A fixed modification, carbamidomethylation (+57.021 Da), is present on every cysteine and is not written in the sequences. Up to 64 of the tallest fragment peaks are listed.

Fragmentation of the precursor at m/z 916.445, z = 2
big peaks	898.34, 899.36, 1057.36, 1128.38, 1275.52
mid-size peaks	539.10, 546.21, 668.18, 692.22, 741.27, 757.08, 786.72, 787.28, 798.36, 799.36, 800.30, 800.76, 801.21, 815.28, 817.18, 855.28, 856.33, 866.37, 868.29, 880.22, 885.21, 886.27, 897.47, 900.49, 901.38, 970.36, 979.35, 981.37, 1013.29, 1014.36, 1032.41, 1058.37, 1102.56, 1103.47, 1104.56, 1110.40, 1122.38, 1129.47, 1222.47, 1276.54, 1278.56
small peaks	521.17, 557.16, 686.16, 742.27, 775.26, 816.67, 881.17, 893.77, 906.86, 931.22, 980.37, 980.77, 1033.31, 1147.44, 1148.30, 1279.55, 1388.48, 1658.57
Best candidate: TTGPSLFASDYFAEAVR
Estimated confidence: confident
Modified residues: none
Chemical formula: C83H122N20O27
Monoisotopic mass: 1830.8788 Da
Explained intensity: 41%
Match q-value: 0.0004
Observed mass: 1830.875 Da
Order not fixed by the main ion series: G3-S5, F12-R17
Identified fragments: 539.10 -> b6-H2O+; 557.16 -> b6+; 686.16 -> b7-H2O+; 692.22 -> y6+; 775.26 -> b8+; 815.28 -> y15++; 855.28 -> y7+; 856.33 -> y7+ iso1; 970.36 -> y8+; 1057.36 -> y9+; 1058.37 -> y9+ iso1; 1110.40 -> y10-H2O+; 1122.38 -> b11-H2O+; 1128.38 -> y10+; 1129.47 -> y10+ iso1; 1275.52 -> y11+; 1276.54 -> y11+ iso1; 1388.48 -> y12+

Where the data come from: The sample was obtained from Rhizobium cf. leguminosarum. Experimental condition: material: whole cell lysate; treatment: sulfoquinovose. The peptides result from digestion with trypsin. Run on LTQ Orbitrap Elite, fragmented with CID. Fragments were measured at unit resolution, so match them within 0.5 m/z.